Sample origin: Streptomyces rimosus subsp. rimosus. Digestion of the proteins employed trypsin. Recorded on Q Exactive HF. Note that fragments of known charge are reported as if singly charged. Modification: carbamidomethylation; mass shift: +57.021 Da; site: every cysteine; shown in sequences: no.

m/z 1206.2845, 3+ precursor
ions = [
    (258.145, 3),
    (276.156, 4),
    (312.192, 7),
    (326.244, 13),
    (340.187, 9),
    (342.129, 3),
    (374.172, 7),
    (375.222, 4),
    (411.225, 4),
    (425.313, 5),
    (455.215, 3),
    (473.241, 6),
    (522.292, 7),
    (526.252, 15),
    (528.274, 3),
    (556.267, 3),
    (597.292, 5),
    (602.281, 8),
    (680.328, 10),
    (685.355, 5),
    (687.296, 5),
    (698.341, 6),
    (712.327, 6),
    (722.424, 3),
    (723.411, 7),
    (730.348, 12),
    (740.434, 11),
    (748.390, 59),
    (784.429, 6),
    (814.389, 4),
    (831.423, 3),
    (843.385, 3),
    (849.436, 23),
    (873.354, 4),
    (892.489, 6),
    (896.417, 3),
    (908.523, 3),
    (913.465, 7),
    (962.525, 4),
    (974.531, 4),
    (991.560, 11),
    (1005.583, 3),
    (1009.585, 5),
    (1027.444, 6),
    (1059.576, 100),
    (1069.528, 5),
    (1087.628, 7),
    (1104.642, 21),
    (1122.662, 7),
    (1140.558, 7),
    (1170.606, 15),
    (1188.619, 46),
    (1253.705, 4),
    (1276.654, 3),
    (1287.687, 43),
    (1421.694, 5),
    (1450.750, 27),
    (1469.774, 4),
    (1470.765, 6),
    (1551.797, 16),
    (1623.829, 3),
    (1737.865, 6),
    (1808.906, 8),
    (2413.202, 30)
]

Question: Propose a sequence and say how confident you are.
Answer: VILVNSNPATIMTDPEIADATYVEPITPEFVEK
P(correct): 99%
Other possibilities: none close

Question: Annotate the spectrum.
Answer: 258.145 = y2-H2O; 276.156 = y2; 312.192 = internal PIT; 326.244 = b3; 340.187 = internal PEI; 342.129 = internal DPE; 374.172 = internal PEF; 375.222 = y3; 411.225 = internal PEIA; 425.313 = b4; 455.215 = internal DPEI; 473.241 = internal PEFV; 522.292 = y4; 526.252 = internal PEIAD; 597.292 = internal PEIADA; 602.281 = internal PEFVE; 685.355 = internal PITPEF; 722.424 = b7-H2O; 723.411 = b7-NH3; 740.434 = b7; 748.390 = y6; 831.423 = y7-H2O; 849.436 = y7; 908.523 = b9; 962.525 = y8; 991.560 = b10-H2O; 1059.576 = y9; 1104.642 = b11-H2O; 1122.662 = b11; 1170.606 = y10-H2O; 1188.619 = y10; 1253.705 = b12; 1287.687 = y11; 1450.750 = y12; 1469.774 = b14; 1470.765 = b14 13C; 1551.797 = y13; 1737.865 = y15; 1808.906 = y16

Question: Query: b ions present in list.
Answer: b3, b4, b7, b9, b11, b12 and b14.

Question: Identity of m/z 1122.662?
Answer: m/z 1122.662 represents b11, namely the first 11 residues (VILVNSNPATI), charge 1+.